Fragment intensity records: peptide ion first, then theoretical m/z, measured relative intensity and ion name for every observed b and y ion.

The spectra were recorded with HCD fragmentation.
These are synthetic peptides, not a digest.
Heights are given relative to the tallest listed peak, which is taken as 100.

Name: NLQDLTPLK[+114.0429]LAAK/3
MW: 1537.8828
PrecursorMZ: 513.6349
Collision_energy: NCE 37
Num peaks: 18
147.113 28 y1
218.150 27 y2
228.134 16 b2
289.187 23 y3
356.193 12 b3
402.271 34 y4
427.777 53 y7++
471.220 26 b4
478.300 5 y8++
584.304 6 b5
644.409 53 y5
661.377 3 b11++
685.352 3 b6
757.493 29 y6
854.546 100 y7
955.594 14 y8
1068.678 4 y9
1183.704 4 y10

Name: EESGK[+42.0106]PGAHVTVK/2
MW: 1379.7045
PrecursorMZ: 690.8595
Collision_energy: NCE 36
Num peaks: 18
147.113 9 y1
246.181 4 y2
259.092 8 b2
347.229 7 y3
404.737 8 y8++
446.297 7 y4
489.790 2 y9++
561.817 1 y11++
573.251 2 b5
583.356 8 y5
626.338 2 y12++
654.393 4 y6
711.415 7 y7
808.468 100 y8
935.422 2 b9
978.573 3 y9
1035.595 5 y10
1122.627 7 y11

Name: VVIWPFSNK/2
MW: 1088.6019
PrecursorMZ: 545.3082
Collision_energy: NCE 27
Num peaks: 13
199.144 55 b2
261.156 1 y2
296.658 3 y5++
312.228 18 b3
348.188 4 y3
389.698 4 y6++
446.240 7 y7++
495.256 3 y4
498.307 6 b4
592.309 100 y5
778.388 53 y6
891.472 65 y7
990.541 5 y8

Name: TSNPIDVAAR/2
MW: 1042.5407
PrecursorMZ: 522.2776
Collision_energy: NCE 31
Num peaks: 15
175.119 4 y1
189.087 10 b2
246.156 3 y2
303.130 3 b3
317.193 12 y3
371.216 36 y7++
400.183 1 b4
416.262 17 y4
428.238 8 y8++
513.267 2 b5
531.289 34 y5
644.373 16 y6
741.425 100 y7
855.468 20 y8
942.500 2 y9

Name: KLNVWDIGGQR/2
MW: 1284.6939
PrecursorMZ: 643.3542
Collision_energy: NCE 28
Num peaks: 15
175.119 11 y1
242.186 15 b2
356.229 9 b3
360.199 4 y3
417.220 19 y4
455.298 24 b4
530.305 54 y5
641.377 9 b5
645.331 40 y6
756.404 28 b6
831.411 100 y7
869.488 7 b7
930.479 30 y8
1044.522 82 y9
1157.606 38 y10

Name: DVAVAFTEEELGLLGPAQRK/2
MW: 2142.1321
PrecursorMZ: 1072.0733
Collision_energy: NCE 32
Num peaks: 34
147.113 2 y1
215.103 42 b2
286.140 100 b3
303.214 4 y2
385.208 37 b4
431.272 5 y3
456.245 25 b5
599.362 20 y5
603.314 9 b6
655.875 3 y12++
656.384 57 y6
704.361 5 b7
720.396 2 y13++
769.468 35 y7
770.920 8 y14++
844.454 13 y15++
879.973 18 y16++
882.552 13 y8
929.507 10 y17++
939.573 56 y9
962.447 2 b9
965.026 9 y18++
1014.560 3 y19++
1052.657 29 y10
1091.489 5 b10
1181.700 28 y11
1204.573 2 b11
1261.595 4 b12
1310.743 30 y12
1439.785 37 y13
1540.833 60 y14
1687.901 49 y15
1758.938 51 y16
1858.007 5 y17

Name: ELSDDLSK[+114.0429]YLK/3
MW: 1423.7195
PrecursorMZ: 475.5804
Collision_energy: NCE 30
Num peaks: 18
147.113 46 y1
243.134 7 b2
260.197 21 y2
333.203 3 y4++
376.719 13 y5++
423.260 40 y3
433.261 10 y6++
490.774 12 y7++
548.288 13 y8++
560.220 4 b5
591.804 30 y9++
665.398 33 y4
673.304 2 b6
752.430 100 y5
760.336 4 b7
865.514 19 y6
980.541 25 y7
1095.568 4 y8

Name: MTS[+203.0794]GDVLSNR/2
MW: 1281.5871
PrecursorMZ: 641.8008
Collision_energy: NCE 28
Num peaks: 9
175.119 8 y1
233.095 68 b2
289.162 7 y2
376.194 31 y3
489.278 41 y4
588.346 100 y5
703.373 6 y6
760.395 43 y7
1050.506 6 y8

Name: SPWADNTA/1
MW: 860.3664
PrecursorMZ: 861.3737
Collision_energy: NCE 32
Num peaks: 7
185.092 36 b2
371.171 100 b3
442.208 43 b4
557.235 48 b5
671.278 16 b6
772.326 13 b7
774.342 9 y7

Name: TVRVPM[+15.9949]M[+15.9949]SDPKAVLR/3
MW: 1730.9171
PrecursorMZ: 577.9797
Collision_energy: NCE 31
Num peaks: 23
175.119 7 y1
201.123 89 b2
277.176 1 b5++
288.203 1 y2
293.705 3 y5++
342.232 100 y6++
350.694 4 b6++
357.224 29 b3
387.271 3 y3
399.745 4 y7++
456.293 4 b4
458.309 23 y4
573.768 5 b10++
586.404 8 y5
637.815 15 b11++
638.823 1 y11++
683.456 11 y6
688.357 19 y12++
700.381 8 b6
766.408 31 y13++
779.410 12 b14++
798.483 1 y7
1049.475 10 b9

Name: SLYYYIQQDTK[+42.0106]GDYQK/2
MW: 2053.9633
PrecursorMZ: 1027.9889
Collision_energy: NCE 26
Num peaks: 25
147.113 8 y1
201.123 26 b2
275.171 9 y2
364.187 93 b3
438.235 21 y3
527.250 45 b4
553.262 15 y4
610.283 55 y5
626.794 7 y10++
683.336 6 y11++
690.313 35 b5
764.868 9 y12++
780.389 20 y6
803.397 18 b6
846.399 9 y13++
881.436 35 y7
927.931 7 y14++
931.456 4 b7
996.463 70 y8
1059.515 4 b8
1124.522 66 y9
1252.580 100 y10
1365.664 85 y11
1528.728 69 y12
1691.791 15 y13

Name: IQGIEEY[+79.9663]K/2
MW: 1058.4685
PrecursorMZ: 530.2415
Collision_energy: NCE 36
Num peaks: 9
147.113 11 y1
242.150 33 b2
299.171 24 b3
381.159 2 y5++
390.142 100 y2
519.185 41 y3
648.228 31 y4
761.312 12 y5
818.333 99 y6

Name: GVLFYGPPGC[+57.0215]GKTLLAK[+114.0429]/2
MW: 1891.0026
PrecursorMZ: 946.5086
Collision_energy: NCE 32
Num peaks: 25
157.097 17 b2
261.156 86 y1
270.181 100 b3
332.193 61 y2
417.250 19 b4
445.277 16 y3
558.361 3 y4
579.819 6 y10++
580.313 6 b5
628.345 55 y11++
637.334 4 b6
656.856 6 y12++
659.409 3 y5
787.504 4 y6
844.525 11 y7
1004.556 7 y8
1048.492 4 b10
1061.577 18 y9
1158.630 45 y10
1255.683 87 y11
1312.704 65 y12
1447.740 5 b14
1475.767 19 y13
1560.824 5 b15
1622.836 3 y14